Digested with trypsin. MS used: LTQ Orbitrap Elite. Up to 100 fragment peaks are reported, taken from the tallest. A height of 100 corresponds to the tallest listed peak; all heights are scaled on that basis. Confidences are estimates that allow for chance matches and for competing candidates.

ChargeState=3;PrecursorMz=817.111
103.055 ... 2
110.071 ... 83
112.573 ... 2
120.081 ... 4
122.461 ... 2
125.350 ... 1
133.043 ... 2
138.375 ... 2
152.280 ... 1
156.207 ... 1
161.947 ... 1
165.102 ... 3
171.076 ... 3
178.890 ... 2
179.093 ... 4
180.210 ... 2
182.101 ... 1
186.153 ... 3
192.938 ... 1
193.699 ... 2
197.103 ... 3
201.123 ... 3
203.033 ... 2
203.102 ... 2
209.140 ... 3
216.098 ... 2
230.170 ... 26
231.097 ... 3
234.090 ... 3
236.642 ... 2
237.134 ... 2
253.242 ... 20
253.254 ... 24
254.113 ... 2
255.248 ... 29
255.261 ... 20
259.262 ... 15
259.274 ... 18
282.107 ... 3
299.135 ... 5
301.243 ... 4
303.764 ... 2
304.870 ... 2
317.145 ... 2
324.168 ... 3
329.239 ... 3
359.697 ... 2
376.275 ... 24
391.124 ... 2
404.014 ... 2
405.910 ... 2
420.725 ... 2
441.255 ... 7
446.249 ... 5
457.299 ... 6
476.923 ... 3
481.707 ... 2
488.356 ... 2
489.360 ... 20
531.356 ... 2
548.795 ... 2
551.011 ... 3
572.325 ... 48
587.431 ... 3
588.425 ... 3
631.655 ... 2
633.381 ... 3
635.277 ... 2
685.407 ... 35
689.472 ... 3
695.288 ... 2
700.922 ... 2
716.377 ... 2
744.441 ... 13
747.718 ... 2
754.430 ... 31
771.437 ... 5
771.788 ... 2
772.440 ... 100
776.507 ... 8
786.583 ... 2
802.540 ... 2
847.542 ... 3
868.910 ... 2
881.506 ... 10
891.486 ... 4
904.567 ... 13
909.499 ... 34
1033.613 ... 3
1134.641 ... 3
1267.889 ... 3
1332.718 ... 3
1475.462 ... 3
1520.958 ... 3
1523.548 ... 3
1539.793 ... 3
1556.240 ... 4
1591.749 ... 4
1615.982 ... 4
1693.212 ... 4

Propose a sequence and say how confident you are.
#1 (+229.16)-VGADLSHVFC(+57.02)TEGASTVIK(+229.16) - near certain

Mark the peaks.
110.07 (imm. H); 120.08 (imm. F); 133.04 (imm. C(cam)); 201.12 (int LS); 203.10 (int TE-CO); 209.14 (int HV-CO); 216.10 (int GAS); 230.17 (whole tag); 231.10 (int TE); 237.13 (int HV); 301.24 (a1); 317.15 (int GAST); 324.17 (int SHV); 329.24 (b1); 376.28 (y1); 446.25 (b7-H2O++); 457.30 (b3); 489.36 (y2); 572.33 (b4); 588.43 (y3); 685.41 (b5); 689.47 (y4); 744.44 (a6); 754.43 (b6-H2O); 772.44 (b6); 776.51 (y5); 847.54 (y6); 881.51 (a7); 891.49 (b7-H2O); 904.57 (y7); 909.50 (b7); 1033.61 (y8)

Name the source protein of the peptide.
ATP-dependent (S)-NAD(P)H-hydrate dehydratase (MGAL_10B024099, A0A8B6GZX8), residues 85 to 103.

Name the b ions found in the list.
b1, b3, b4, b5, b6 and b7.

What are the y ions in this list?
y1, y2, y3, y4, y5, y6, y7 and y8.

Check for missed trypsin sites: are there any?
It has none.